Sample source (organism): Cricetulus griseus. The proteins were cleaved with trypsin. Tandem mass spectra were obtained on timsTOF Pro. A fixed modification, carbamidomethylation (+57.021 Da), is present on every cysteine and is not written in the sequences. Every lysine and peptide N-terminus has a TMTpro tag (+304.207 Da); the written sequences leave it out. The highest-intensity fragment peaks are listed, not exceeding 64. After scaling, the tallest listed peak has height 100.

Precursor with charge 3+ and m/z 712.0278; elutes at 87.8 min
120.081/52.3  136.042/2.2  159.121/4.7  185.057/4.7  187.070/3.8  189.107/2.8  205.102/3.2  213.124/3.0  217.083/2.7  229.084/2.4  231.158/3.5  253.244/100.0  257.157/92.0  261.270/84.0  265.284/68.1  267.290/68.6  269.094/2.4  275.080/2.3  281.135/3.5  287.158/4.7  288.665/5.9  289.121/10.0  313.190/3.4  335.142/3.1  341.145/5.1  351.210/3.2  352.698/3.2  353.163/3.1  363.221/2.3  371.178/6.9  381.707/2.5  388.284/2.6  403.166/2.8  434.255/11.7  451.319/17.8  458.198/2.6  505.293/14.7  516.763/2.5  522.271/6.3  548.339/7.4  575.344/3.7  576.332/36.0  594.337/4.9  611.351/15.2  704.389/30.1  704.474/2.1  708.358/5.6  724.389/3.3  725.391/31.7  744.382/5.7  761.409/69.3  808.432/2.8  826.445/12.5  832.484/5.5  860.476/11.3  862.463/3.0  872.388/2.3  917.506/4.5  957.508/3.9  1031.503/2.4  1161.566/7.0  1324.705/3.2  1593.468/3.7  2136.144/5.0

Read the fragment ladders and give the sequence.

Neutral mass 2133.062 Da (precursor m/z 712.0278, 3+).

y fragments, read from the C-terminus, starting with one water and one proton (19.018):
y1 451.319: +432.301 = K(+304.21)
y2 611.351: +160.032 = C(+57.02)
y3 725.391: +114.040 = N
y4 826.445: +101.054 = T
Step from the final y ion to the whole peptide (MH+): 1307.62 = an unread stretch

The b ladder begins at 1.007 (a proton) and is read from the N-terminus:
b1 434.255: +433.248 = E with the terminal +304.21
b2 505.293: +71.038 = A
b3 576.332: +71.039 = A
b4 704.389: +128.057 = Q
b5 761.409: +57.020 = G
b6 860.476: +99.067 = V
b7 917.506: +57.030 = G
b9 1161.566: +244.060 = a gap consistent with D + E

Joining the ladders at b 1161.566 and y 826.445: 147.07 = F

These steps get as far as EAAQGVG<244.060>FTNCK, leaving the gaps open.

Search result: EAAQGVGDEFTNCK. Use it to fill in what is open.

- DE: calculated 244.070, observed 244.060
The peptide's calculated mass is 2133.066 Da.

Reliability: 99%
Ions assigned: y1 +K (451.319), y2 +C (611.351), y3 +N (725.391), y4 +T (826.445), b1 +E (434.255), b2 +A (505.293), b3 +A (576.332), b4 +Q (704.389), b5 +G (761.409), b6 +V (860.476), b7 +G (917.506), b9 +DE (1161.566), y3-NH3 (708.358), y4-H2O (808.432), b5-NH3 (744.382), a3 (548.339), a6 (832.484), imm F (120.081)